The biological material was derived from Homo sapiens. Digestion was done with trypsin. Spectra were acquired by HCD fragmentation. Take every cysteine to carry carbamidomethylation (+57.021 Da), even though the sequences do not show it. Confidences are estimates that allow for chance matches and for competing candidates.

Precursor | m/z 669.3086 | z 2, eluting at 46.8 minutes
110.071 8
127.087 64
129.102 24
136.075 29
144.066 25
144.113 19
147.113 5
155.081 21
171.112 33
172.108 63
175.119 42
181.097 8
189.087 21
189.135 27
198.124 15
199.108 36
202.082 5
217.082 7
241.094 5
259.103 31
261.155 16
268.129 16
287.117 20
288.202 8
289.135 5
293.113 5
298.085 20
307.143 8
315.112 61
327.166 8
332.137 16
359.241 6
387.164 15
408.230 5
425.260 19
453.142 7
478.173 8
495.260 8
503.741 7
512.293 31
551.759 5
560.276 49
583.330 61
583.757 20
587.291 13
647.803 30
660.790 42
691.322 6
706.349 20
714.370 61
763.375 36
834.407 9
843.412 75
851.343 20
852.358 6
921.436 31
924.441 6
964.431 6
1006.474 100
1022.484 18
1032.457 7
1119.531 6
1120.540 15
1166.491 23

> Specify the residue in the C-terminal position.
R = arginine.

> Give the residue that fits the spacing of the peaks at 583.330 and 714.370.
The spacing of 131.040 matches methionine (M), whose residue mass is 131.040.

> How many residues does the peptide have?
Peptide length = 10 residues.

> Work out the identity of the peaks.
m/z 175.119: y1
m/z 288.202: y2
m/z 425.260: y3
m/z 512.293: y4
m/z 583.330: y5
m/z 714.370: y6
m/z 843.412: y7
m/z 1006.474: y8
m/z 503.741: y8++
m/z 583.757: y9++
m/z 172.108: b1
m/z 332.137: b2
m/z 315.112: b2-NH3
m/z 478.173: b3-NH3
m/z 144.113: a1
m/z 660.790: precursor-NH3++
m/z 293.113: internal-YE
m/z 453.142: internal-CYE
m/z 110.071: imm. H
m/z 136.075: imm. Y

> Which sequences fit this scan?
[Carbamyl]-KCYEMASHLR (prob. 0.99)

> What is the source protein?
Profilin-1 (PFN1, P07737), residues 127 to 136.